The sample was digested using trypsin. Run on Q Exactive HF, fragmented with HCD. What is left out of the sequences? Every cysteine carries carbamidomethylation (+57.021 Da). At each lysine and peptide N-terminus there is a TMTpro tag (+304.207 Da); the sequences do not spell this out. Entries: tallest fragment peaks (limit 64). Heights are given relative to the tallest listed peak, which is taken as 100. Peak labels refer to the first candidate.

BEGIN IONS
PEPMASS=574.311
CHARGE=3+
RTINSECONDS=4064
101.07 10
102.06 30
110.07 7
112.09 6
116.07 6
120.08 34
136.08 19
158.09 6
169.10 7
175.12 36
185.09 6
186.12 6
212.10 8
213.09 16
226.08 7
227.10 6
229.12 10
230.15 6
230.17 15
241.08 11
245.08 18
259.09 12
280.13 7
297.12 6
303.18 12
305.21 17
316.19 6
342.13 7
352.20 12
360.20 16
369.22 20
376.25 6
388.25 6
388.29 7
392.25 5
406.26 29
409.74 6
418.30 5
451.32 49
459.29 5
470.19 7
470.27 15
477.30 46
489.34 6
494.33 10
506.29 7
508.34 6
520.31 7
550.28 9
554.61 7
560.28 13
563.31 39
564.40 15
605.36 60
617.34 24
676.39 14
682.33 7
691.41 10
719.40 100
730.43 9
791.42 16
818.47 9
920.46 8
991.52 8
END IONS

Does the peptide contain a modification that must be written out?
The answer is no.

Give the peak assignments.
102.06 (immonium E); 112.09 (immonium R-NH3); 120.08 (immonium F); 158.09 (y1-NH3); 175.12 (y1); 305.21 (whole tag); 352.20 (y3-NH3); 369.22 (y3); 392.25 (b1); 470.27 (y4); 506.29 (b2); 563.31 (b3); 617.34 (y5); 676.39 (b4); 730.43 (y6); 791.42 (b5); 920.46 (b6)

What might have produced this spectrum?
1. SNGIDEALFTPPR (prob. 0.99)